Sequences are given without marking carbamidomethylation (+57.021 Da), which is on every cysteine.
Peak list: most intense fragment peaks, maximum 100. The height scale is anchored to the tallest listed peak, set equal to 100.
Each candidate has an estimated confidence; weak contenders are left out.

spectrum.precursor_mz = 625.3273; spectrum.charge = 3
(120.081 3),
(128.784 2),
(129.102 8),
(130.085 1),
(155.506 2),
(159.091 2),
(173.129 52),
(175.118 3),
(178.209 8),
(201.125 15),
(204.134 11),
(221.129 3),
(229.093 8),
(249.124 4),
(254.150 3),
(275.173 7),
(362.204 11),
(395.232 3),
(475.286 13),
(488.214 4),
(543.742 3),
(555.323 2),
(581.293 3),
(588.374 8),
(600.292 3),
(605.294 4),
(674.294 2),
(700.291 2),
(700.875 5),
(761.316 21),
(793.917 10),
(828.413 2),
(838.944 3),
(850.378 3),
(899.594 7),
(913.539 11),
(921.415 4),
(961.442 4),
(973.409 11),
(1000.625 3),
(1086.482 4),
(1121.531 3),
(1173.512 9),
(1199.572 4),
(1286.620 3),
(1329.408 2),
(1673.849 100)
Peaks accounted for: y1-H2O+ = 129.102 | y1-NH3+ = 130.085 | Imm-W = 159.091 | a2+ = 173.129 | b2+ = 201.125 | y2+ = 204.134 | y3+ = 275.173 | y4+ = 362.204 | y5+ = 475.286 | internal SRED = 488.214 | y6+ = 588.374 | y13++ = 700.875 | y14++ = 793.917 | b7-H2O+ = 828.413 | y9+ = 913.539 | b8+ = 961.442 | b10+ = 1173.512 | b11+ = 1286.620 | y15+ = 1673.849
Putative peptide: SLSWSREDPDLLLSAGK
Est. probability: 99%
Close rivals: none close
PTMs: none; Molecular formula: C82H132N22O28; Theoretical neutral mass: 1872.9581 Da; Precursor mass error: +1.0 ppm; Share of listed intensity explained: 69%; Backbone bonds with an ion: 10 of 16; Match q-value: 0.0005; Organism: Trichoplusia ni; Specificity: one end was not made by the enzyme

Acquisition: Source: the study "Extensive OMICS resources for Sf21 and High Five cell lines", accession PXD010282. Species in the dataset: Spodoptera frugiperda and Trichoplusia ni. The sample: strain: High Five; material: cells; extract: tryptic peptides, high pH reversed-phase prefractionated; method: MaxQuant Andromeda peak list, HCD FTMS. The proteins had been digested by trypsin. The peak lists were processed by MaxQuant, which moves fragments of known charge to their 1+ m/z.